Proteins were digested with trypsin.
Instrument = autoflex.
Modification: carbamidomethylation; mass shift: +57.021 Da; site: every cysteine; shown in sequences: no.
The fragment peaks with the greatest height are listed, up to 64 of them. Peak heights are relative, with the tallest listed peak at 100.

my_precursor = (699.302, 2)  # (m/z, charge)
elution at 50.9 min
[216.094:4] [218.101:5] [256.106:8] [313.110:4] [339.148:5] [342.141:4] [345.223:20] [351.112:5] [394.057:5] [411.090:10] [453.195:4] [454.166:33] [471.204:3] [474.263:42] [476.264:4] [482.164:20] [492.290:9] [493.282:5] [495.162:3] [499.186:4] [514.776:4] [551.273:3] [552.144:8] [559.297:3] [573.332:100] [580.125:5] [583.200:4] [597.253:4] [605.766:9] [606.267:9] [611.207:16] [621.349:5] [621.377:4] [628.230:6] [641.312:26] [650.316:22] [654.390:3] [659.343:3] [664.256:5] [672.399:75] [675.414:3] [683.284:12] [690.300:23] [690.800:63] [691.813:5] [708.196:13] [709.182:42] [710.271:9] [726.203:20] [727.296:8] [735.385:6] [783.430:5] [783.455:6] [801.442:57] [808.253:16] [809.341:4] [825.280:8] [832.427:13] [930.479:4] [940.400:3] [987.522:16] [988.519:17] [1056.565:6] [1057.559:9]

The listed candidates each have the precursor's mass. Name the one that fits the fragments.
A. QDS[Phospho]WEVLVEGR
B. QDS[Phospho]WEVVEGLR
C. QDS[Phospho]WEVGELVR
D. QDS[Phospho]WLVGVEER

B, namely QDS[Phospho]WEVVEGLR. In terms of matched b and y ions, the counts are 7 for A, 9 for B, 7 for C and 3 for D.

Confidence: 99%
Identified fragments: y3 345.223, y4 474.263, y5 573.332, y6 672.399, y7 801.442, y8 987.522, b3 411.090, b5 726.203, b6 825.280, y6-H2O 654.390, y7-H2O 783.430, b3-H3PO4 313.110, b3-NH3 394.057, b4-H3PO4 499.186, b5-H3PO4 628.230, b5-H2O 708.196, b5-NH3 709.182, b6-H3PO4 727.296, b6-NH3 808.253, a2 216.094, precursor-H3PO4++ 650.316, precursor-H2O++ 690.300, precursor-NH3++ 690.800, y8 isotope 988.519